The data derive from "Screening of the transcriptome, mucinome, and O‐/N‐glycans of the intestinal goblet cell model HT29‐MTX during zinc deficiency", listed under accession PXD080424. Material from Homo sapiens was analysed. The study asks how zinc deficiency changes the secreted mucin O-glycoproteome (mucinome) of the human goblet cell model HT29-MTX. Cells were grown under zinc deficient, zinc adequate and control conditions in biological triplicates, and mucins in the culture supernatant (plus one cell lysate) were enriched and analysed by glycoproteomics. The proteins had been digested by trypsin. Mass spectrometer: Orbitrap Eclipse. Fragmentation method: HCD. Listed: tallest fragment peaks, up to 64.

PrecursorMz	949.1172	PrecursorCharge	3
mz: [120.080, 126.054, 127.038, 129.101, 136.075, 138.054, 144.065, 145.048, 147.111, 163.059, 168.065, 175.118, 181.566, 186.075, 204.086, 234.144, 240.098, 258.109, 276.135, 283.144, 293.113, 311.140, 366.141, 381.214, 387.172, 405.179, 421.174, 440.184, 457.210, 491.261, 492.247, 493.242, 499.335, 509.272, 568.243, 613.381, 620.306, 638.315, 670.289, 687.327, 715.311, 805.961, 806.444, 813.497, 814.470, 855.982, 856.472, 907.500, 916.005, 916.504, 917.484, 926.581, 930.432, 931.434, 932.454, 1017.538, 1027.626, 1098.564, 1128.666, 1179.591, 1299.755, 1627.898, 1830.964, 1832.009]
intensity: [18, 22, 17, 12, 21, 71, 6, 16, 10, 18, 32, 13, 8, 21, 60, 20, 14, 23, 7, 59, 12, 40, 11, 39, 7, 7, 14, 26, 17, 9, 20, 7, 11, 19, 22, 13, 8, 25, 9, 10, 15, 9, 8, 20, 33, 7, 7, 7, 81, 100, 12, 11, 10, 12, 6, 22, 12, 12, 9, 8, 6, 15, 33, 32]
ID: LSQGN(HexNAc2Hex5)TTLSINPVKR isolated at M+1
Probability: 90%
Molecular formula: C115H198N24O58
Theoretical neutral mass: 2843.3282 Da
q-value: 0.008
Protein: Cell adhesion molecule CEACAM1 (CEACAM1, P13688)
Order not fixed by the main ion series: L1-Q3, G4-N5, S9-I10, P12-K14
Ions assigned:
138.054,oxonium HexNAc fragment
144.065,oxonium HexNAc fragment
168.065,oxonium HexNAc-2H2O
175.118,y1
186.075,oxonium HexNAc-H2O
204.086,oxonium HexNAc
366.141,oxonium HexHexNAc
499.335,y4
613.381,y5
813.497,y7
814.470,Y0^2
916.005,Y1^2
916.504,Y1^2 isotope
926.581,y8
1017.538,Y2^2
1027.626,y9
1098.564,Y3^2
1128.666,y10
1179.591,Y4^2
1299.755,y12
1627.898,Y0
1830.964,Y1